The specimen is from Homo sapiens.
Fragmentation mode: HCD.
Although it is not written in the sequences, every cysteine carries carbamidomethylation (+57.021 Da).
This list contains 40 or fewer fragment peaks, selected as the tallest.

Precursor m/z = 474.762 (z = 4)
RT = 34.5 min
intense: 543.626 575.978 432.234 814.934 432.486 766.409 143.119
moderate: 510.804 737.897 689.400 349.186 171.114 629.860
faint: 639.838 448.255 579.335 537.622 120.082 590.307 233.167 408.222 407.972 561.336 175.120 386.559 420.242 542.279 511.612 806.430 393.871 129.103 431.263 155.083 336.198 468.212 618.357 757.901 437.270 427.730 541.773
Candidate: AVPPGSETHFRVAVVSSR [0.99]
Theoretical neutral mass: 1895.0013 Da | Share of listed intensity explained: 90% | Bonds covered: 13 of 17 | Protein: BolA-like protein 1 (BOLA1, Q9Y3E2) | Protein positions: 59-76 | Organism: Homo sapiens | Measured neutral mass: 1895.019 Da | Residues whose order the peaks leave open: A1-V2, S6-E7, A13-V14
Fragment ions: y15+++ at 543.63 | y16+++ at 575.98 | y16++++ at 432.23 | y15++ at 814.93 | y16++++ M+1 at 432.49 | y14++ at 766.41 | a2 at 143.12 | y9++ at 510.80 | y13++ at 737.90 | y3 at 349.19 | b2 at 171.11 | y11++ at 629.86 | b12++ at 639.84 | y4 at 448.26 | y10++ at 579.34 | immonium F at 120.08 | b11++ at 590.31 | y15++++ M+1 at 408.22 | y15++++ at 407.97 | y1 at 175.12 | y10+++ at 386.56 | y11+++ at 420.24 | y15-NH3++ at 806.43 | b11+++ at 393.87 | internal-PG at 155.08 | internal-PPGSE at 468.21 | y6 at 618.36 | y14-NH3++ at 757.90 | y8++ at 437.27